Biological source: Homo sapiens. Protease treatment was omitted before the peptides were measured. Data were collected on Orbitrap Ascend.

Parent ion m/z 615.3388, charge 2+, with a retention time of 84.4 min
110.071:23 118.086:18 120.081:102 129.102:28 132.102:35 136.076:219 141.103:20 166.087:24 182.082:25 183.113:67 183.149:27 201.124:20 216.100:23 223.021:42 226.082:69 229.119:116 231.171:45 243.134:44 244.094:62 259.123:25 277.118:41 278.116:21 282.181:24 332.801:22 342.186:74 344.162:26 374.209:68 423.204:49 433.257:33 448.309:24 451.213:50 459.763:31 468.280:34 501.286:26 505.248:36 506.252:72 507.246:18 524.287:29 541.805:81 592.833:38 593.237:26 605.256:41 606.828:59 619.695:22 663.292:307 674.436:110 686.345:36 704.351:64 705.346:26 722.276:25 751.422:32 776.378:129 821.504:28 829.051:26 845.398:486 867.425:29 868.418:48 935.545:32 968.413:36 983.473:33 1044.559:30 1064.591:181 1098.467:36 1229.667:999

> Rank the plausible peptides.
{"LYRLKFNEF": "99%"}

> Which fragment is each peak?
immonium F 120.081
immonium Y 136.076
y1 166.087
y2-H2O 277.118
b3 433.257
b7-NH3^2 459.763
b7^2 468.280
b8-NH3^2 524.287
parent-NH3^2 606.828
b5 674.436
b6 821.504
b7 935.545
b8 1064.591
parent 1229.667